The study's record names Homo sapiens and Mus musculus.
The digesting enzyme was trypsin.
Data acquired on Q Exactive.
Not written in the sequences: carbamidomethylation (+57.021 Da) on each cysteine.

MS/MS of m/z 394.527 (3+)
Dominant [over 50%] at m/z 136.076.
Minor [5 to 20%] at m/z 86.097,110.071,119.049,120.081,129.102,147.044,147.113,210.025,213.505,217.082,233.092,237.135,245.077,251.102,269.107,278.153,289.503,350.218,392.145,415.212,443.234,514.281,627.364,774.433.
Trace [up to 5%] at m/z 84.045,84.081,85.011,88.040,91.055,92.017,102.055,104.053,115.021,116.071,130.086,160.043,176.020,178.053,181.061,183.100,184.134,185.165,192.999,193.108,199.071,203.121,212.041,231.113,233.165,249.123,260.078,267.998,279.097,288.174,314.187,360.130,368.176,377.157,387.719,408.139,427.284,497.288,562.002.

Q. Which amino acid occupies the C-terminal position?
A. K = lysine.

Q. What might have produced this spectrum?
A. YDEFLVHMK (0.99)

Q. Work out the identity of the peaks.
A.
147.113,y1
278.153,y2
415.212,y3
514.281,y4
627.364,y5
314.187,y5++
774.433,y6
387.719,y6++
279.097,b2
408.139,b3
129.102,y1-H2O
130.086,y1-NH3
443.234,y7-H2O++
251.102,a2
217.082,internal DE-CO
237.135,internal VH
245.077,internal DE
269.107,internal HM
350.218,internal LVH
368.176,internal VHM
392.145,internal DEF
497.288,internal FLVH
84.045,immonium E-H2O
84.081,immonium K-NH3
86.097,immonium L/I
88.040,immonium D
102.055,immonium E
104.053,immonium M
110.071,immonium H
120.081,immonium F
136.076,immonium Y

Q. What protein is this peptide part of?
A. G patch domain-containing protein 1 (GPATCH1, Q9BRR8, Homo sapiens), residues 516 to 524.